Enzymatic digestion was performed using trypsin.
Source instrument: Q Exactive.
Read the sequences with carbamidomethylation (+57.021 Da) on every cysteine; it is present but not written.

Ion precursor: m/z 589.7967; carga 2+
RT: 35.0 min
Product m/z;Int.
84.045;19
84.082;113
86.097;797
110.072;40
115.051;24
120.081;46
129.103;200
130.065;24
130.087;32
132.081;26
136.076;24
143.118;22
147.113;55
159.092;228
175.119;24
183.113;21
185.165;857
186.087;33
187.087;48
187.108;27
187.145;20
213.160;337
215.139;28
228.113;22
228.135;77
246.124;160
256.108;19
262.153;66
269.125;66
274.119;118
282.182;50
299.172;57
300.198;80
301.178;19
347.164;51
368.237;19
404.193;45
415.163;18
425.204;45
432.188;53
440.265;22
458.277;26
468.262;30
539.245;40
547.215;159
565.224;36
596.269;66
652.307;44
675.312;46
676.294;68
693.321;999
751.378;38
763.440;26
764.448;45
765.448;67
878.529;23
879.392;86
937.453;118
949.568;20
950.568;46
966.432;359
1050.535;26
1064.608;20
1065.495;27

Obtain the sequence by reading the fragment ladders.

Since the precursor at m/z 589.7967 has charge 2+, its neutral mass is 1177.579 Da.

The y series goes from the C-terminus, and its starting value is water plus a proton (19.018):
y1 147.113: +128.095 = K
y3 425.204: +278.091 = a gap that could be D + Y, or F + M, or M + M(+15.99)
y4 539.245: +114.041 = N
y5 596.269: +57.024 = G
y6 693.321: +97.052 = P
y7 879.392: +186.071 = W
y8 966.432: +87.040 = S
y9 1065.495: +99.063 = V
Interval from the last y ion to the full peptide (MH+): 113.09 = L/I

These steps get as far as LVSWPGN<gap 278.091>K, leaving the gaps open. L = Leu or Ile.

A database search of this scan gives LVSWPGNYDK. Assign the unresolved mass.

Gap 278.091 -> YD (278.090)
Whole peptide: calculated 1177.577 Da, measured 1177.579.

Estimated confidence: confident, 99%
Peak annotations:
  147.113 y_1
  425.204 y_3
  539.245 y_4
  596.269 y_5
  693.321 y_6
  347.164 y_6 2+
  879.392 y_7
  966.432 y_8
  1065.495 y_9
  213.160 b_2
  129.103 y_1-H2O
  130.087 y_1-NH3
  675.312 y_6-H2O
  676.294 y_6-NH3
  282.182 b_3-H2O
  468.262 b_4-H2O
  185.165 a_2
  187.108 int VS
  246.124 int SW-CO
  256.108 int SW-H2O
  269.125 int PGN
  274.119 int SW
  432.188 int PGNY
  547.215 int PGNYD
  84.082 Imm-K-NH3
  86.097 Imm-L/I
  136.076 Imm-Y
  159.092 Imm-W
Likely also present: KIWVFQDSR (2+), giving y_1 175.119, y_2 262.153, y_5 652.307, y_6 751.378, y_7 937.453, y_8 1050.535